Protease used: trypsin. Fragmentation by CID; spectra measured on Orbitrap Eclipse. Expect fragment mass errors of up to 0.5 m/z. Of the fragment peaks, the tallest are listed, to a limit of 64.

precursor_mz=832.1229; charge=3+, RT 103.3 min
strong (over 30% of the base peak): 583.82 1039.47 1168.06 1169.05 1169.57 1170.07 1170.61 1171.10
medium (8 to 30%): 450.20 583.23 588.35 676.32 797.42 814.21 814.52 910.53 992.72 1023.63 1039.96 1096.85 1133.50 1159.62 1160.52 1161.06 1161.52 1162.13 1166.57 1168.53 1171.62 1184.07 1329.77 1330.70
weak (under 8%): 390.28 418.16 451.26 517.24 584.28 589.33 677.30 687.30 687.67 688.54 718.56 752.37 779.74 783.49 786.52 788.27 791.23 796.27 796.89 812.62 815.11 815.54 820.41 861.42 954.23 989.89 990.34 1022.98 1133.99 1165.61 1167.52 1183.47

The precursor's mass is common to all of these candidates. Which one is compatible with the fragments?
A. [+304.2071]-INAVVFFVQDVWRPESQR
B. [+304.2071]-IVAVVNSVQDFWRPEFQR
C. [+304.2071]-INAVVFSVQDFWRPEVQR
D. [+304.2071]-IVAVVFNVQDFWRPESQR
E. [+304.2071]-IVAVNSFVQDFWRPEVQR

B. b and y ions matched in the spectrum: 5 for A, 17 for B, 4 for C, 11 for D and 9 for E.

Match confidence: confident
Explained peaks: 390.28: a1 | 418.16: b1 | 450.20: y3 | 517.24: b2 | 583.23: y8²⁺ | 588.35: b3 | 676.32: y5 | 677.30: y5 13C | 786.52: b5 | 814.52: y6-H2O | 954.23: y15²⁺ | 1022.98: b15²⁺ | 1039.47: y17²⁺ | 1096.85: b16²⁺ | 1161.06: b17²⁺ | 1165.61: y8 | 1329.77: b10